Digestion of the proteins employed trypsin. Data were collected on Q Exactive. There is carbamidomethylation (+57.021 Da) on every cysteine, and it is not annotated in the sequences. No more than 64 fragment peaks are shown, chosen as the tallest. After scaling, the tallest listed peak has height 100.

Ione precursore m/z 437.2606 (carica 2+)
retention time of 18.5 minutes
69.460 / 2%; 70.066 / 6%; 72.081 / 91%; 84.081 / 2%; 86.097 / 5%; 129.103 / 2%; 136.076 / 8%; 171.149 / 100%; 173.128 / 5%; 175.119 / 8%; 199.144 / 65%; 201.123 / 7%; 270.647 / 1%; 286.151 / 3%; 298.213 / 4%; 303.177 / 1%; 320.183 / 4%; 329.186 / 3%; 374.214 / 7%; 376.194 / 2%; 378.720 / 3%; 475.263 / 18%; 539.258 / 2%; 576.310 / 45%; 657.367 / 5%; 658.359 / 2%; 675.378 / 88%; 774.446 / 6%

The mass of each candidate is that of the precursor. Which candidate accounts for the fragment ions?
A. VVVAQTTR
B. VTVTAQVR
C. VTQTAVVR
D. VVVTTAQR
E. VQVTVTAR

Option D: VVVTTAQR.

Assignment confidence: very strong, 99%
Labelled peaks: 72.081 = imm V, 171.149 = a2, 173.128 = internal VT-CO, 175.119 = y1, 199.144 = b2, 201.123 = internal VT, 286.151 = y2-NH3, 298.213 = b3, 303.177 = y2, 329.186 = y6-H2O++, 374.214 = y3, 378.720 = y7-H2O++, 475.263 = y4, 576.310 = y5, 657.367 = y6-H2O, 675.378 = y6, 774.446 = y7